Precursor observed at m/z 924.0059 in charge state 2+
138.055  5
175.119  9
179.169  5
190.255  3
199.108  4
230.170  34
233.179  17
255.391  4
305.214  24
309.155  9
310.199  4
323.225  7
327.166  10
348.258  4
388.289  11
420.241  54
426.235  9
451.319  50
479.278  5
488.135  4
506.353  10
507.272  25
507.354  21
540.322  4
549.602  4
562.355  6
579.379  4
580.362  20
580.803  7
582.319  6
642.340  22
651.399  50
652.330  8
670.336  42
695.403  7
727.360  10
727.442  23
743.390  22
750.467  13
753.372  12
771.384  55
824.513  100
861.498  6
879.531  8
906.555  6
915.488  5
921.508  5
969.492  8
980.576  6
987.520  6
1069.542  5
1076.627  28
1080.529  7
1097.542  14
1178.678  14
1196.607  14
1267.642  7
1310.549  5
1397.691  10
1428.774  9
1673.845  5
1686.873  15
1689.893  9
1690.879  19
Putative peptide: [TMTpro]-DSYTPTQVAEK[TMTpro]
Estimated probability: 99%
Other contenders: -
Chemical formula: C69[13C]14H133N15[15N]4O27; Theoretical neutral mass: 1845.9969 Da; Precursor mass error: +0.2 ppm; Share of listed intensity explained: 55%; Cleavages seen: 9 of 10; Protein: Glutamine-dependent NAD(+) synthetase (Nadsyn1, Q711T7); Location: 625-635; Organism: Mus musculus; Neutral mass: 1845.997 Da
Ion assignments:
199.108,internal-TP
305.214,intact tag
309.155,internal-PTQ-H2O
327.166,internal-PTQ
420.241,b1
426.235,internal-PTQV
451.319,y1
479.278,a2
507.272,b2
562.355,y2-H2O
580.362,y2
642.340,a3
651.399,y3
652.330,b3-H2O
670.336,b3
743.390,a4
750.467,y4
753.372,b4-H2O
771.384,b4
861.498,y5-NH3
915.488,precursor-NH3++
969.492,b6
1069.542,a7
1076.627,y7
1097.542,b7
1196.607,b8
1267.642,b9

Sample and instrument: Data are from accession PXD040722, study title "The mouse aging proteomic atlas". The sample was sourced from Mus musculus. Sample conditions: strain: C57BL/6J; genotype: wild type; mixed in run: ages 6, 15, 24 and 30 months. The proteins had been digested by trypsin. Data acquired on Orbitrap Fusion Lumos.